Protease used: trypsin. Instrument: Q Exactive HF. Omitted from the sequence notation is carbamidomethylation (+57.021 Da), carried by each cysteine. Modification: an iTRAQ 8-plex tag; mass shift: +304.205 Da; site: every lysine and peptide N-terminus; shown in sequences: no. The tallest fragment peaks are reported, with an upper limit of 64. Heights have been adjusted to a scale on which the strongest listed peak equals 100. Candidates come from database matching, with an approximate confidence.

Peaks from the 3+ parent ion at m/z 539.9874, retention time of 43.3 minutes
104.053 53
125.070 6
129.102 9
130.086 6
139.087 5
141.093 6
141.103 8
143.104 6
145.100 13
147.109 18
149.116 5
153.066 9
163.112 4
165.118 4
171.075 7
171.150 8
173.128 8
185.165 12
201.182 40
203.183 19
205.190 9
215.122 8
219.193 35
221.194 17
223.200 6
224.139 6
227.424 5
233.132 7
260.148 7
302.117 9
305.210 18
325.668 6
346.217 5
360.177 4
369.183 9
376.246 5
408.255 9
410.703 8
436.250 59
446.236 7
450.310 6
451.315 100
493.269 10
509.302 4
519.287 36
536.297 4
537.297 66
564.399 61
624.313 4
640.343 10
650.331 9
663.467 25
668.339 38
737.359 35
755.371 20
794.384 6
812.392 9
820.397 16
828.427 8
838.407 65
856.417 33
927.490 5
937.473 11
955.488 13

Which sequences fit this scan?
MTMSTVVLK
Chance of being right: 0.99

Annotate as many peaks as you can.
y1 +K: 451.32
y2 +L: 564.40
y3 +V: 663.47
b1 +M: 436.25
b2 +T: 537.30
b3 +M: 668.34
b4 +S: 755.37
b5 +T: 856.42
b6 +V: 955.49
b2-H2O: 519.29
b3-H2O: 650.33
b4-H2O: 737.36
b5-H2O: 838.41
b6-H2O: 937.47
a1: 408.26
a2: 509.30
a3: 640.34
a5: 828.43
a6: 927.49
imm(M): 104.05
cleaved tag: 305.21

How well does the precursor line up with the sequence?
Error in ppm: -3.2 (calculated m/z 539.9891).

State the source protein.
Protein AMBP (AMBP, A0A8C2QU99), residues 63 to 71.

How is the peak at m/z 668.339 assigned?
Peak m/z 668.339 -> b3: the first 3 residues (MTM), charge 1+.